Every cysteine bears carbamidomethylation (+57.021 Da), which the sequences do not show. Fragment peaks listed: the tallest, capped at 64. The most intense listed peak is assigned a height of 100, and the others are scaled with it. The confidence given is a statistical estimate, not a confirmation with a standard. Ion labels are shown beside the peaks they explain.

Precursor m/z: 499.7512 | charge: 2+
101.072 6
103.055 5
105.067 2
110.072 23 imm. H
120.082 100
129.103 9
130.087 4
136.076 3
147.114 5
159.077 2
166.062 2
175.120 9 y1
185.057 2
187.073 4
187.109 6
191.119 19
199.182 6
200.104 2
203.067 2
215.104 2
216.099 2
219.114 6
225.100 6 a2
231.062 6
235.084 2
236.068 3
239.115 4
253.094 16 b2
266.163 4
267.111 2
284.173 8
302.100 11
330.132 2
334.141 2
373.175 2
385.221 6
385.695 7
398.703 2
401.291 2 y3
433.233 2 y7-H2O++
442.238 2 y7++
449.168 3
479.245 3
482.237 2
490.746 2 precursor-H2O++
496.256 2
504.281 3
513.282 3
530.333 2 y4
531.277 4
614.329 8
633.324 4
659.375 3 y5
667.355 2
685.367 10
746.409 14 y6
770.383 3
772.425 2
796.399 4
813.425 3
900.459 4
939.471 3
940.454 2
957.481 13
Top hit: DHSEELIR
How sure: secure
Mods: none
Chemical formula: C41H67N13O16
Precursor mass error: +5.0 ppm
Explained intensity: 20%
Bond coverage: 6 of 7
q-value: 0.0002
Taxon: Candida albicans
Precursor neutral mass: 997.488 Da
Order not shown by the fragments: none

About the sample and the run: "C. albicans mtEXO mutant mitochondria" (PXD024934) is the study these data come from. The sample originates from Candida albicans. Sample conditions: material: isolated mitochondria; extract: FASP trypsin digest. Digestion enzyme: trypsin. Fragmentation: HCD; instrument: LTQ Orbitrap Elite.